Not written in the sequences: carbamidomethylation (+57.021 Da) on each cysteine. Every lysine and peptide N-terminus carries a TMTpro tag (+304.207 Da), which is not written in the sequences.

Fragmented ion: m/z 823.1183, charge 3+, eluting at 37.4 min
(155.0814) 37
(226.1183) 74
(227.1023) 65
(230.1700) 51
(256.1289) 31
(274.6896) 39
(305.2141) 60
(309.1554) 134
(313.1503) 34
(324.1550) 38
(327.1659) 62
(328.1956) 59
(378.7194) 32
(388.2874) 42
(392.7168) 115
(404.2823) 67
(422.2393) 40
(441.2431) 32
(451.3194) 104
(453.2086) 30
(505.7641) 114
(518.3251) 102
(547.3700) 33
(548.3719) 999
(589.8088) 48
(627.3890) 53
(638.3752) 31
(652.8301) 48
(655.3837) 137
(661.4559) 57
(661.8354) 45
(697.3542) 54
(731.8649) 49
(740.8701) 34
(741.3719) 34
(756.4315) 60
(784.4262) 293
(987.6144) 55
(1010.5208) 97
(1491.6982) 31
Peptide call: VNHEPEPASGASPGATIPK, probability 99%
Share of listed intensity explained: 88%
Backbone bonds with an ion: 13 of 18
Protein match: Myc box-dependent-interacting protein 1 (Bin1, O08839)
Location: 313-331
Explained peaks: 451.3194 -> y_1 +K; 548.3719 -> y_2 +P; 274.6896 -> y_2^2; 661.4559 -> y_3 +I; 987.6144 -> y_7; 404.2823 -> b_1 +V; 518.3251 -> b_2 +N; 655.3837 -> b_3 +H; 328.1956 -> b_3^2; 784.4262 -> b_4 +E; 392.7168 -> b_4^2; 441.2431 -> b_5^2 +P; 1010.5208 -> b_6 +E; 505.7641 -> b_6^2; 589.8088 -> b_8^2 +PA; 661.8354 -> b_10^2 +SG; 697.3542 -> b_11^2 +A; 740.8701 -> b_12^2 +S; 652.8301 -> b_10-H2O^2; 731.8649 -> b_12-H2O^2; 627.3890 -> a_3; 756.4315 -> a_4; 155.0814 -> int PG; 226.1183 -> int PGA; 227.1023 -> int EP; 256.1289 -> int PAS; 313.1503 -> int PASG; 324.1550 -> int PEP; 327.1659 -> int PGAT; 305.2141 -> intact tag; 741.3719 -> b_12^2 13C

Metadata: Species: Rattus norvegicus. Recorded for this sample: material: whole brain. The proteins were cleaved with trypsin. Instrument and fragmentation method: Orbitrap Fusion, HCD.